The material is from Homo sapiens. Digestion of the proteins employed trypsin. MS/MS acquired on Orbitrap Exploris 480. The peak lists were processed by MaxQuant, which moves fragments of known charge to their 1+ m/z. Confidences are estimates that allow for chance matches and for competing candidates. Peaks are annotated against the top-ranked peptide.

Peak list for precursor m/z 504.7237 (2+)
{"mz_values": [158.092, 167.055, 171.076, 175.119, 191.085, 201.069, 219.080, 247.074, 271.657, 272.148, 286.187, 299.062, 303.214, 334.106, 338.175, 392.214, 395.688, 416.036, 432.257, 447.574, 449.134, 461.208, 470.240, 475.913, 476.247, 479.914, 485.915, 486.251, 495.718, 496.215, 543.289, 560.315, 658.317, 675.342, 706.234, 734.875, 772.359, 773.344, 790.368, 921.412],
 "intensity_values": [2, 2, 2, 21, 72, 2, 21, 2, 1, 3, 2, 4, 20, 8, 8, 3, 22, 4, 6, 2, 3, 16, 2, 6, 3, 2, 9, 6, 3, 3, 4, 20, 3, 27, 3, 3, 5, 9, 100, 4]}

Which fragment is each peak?
175.119	y1 +R
303.214	y2 +K
432.257	y3 +E
560.315	y4 +Q
675.342	y5 +D
338.175	y5^2
790.368	y6 +D
395.688	y6^2
921.412	y7 +M
461.208	y7^2
219.080	b2 +SM
334.106	b3 +D
449.134	b4 +D
706.234	b6 +QE
158.092	y1-17
286.187	y2-17
543.289	y4-17
271.657	y4-18^2
272.148	y4-17^2
658.317	y5-17
772.359	y6-18
773.344	y6-17
201.069	b2-18
191.085	a2
495.718	parent-18^2
496.215	parent-17^2
247.074	int. MD

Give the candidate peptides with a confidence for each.
#1 SMDDQEKR, very strong, 99%

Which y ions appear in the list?
y1, y2, y3, y4, y5, y6 and y7.

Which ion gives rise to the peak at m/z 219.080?
The signal at m/z 219.080 corresponds to b2, namely the first 2 residues (SM), charge 1+.